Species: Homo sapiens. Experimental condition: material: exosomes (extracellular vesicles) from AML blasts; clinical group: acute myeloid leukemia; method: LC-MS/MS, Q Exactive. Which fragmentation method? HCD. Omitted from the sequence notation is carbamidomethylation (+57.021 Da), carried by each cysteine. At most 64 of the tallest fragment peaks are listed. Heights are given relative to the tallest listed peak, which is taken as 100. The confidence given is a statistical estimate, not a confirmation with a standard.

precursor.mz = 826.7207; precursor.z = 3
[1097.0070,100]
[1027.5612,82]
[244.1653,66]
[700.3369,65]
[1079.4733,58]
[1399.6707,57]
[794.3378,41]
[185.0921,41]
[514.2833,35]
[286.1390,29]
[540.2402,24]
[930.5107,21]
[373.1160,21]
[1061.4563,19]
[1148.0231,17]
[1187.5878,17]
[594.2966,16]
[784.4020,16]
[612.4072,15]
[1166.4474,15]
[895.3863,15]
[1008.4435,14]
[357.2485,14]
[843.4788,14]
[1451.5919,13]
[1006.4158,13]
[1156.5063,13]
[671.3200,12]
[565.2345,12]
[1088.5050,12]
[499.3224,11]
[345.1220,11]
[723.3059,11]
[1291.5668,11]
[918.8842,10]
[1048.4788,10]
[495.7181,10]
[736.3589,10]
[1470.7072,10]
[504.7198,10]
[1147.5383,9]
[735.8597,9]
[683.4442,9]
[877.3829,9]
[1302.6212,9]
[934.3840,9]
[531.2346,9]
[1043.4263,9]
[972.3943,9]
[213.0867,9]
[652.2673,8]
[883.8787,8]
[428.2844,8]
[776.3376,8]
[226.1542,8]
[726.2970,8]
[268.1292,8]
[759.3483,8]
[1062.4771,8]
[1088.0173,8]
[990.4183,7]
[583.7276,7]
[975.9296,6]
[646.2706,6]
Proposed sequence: SPTPGSEGHSAAPDCPSCALAALPK - near certain
Modified residues: only the fixed ones
Elemental formula: C103H164N30O37S2
From protein: Inhibin beta A chain (INHBA, P08476)
Position in protein: 21-45
Identified fragments: 244.1653: y2 | 357.2485: y3 | 428.2844: y4 | 499.3224: y5 | 612.4072: y6 | 683.4442: y7 | 843.4788: y8 | 930.5107: y9 | 1027.5612: y10 | 514.2833: y10^2 | 1187.5878: y11 | 594.2966: y11^2 | 1302.6212: y12 | 1399.6707: y13 | 700.3369: y13^2 | 1470.7072: y14 | 735.8597: y14^2 | 1048.4788: y21^2 | 1097.0070: y22^2 | 1147.5383: y23^2 | 185.0921: b2 | 286.1390: b3 | 1008.4435: b11 | 504.7198: b11^2 | 1079.4733: b12 | 540.2402: b12^2 | 1291.5668: b14 | 646.2706: b14^2 | 1451.5919: b15 | 726.2970: b15^2 | 990.4183: b20^2 | 1061.4563: b22^2 | 226.1542: y2-H2O | 1088.5050: y22-NH3^2 | 268.1292: b3-H2O | 495.7181: b11-H2O^2 | 531.2346: b12-H2O^2 | 213.0867: int(PD) | 345.1220: int(CPS) | 373.1160: int(PDC) | 565.2345: int(PGSEGH) | 736.3589: y14^2 iso1